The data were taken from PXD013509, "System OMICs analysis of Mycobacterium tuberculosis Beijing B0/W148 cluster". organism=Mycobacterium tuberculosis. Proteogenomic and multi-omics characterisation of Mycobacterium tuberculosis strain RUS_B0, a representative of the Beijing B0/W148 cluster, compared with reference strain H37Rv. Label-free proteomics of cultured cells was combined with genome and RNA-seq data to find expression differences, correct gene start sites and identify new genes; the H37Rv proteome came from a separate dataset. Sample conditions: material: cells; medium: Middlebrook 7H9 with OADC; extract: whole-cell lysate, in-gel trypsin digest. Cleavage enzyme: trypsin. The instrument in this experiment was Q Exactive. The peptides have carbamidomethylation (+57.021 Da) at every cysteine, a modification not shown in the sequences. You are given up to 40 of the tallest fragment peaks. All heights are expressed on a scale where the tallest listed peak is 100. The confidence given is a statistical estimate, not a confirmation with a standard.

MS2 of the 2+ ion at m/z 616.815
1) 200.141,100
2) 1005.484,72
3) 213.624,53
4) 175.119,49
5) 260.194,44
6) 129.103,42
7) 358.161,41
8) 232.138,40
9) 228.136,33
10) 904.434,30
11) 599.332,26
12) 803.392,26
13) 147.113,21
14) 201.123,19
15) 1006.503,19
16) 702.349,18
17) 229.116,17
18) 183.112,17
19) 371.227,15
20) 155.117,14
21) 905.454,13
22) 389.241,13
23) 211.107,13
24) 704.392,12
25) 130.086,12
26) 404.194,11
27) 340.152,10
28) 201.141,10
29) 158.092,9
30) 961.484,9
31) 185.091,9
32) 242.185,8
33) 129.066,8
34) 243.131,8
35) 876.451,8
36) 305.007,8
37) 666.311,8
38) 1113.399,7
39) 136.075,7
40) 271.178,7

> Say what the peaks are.
158.092 y1-NH3 | 175.119 y1 | 200.141 a2 | 211.107 b2-NH3 | 228.136 b2 | 232.138 y2 | 404.194 y4 | 702.349 y7 | 803.392 y8 | 904.434 y9 | 1005.484 y10

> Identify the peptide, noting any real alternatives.
1) NITTTGQIGDGR: 99%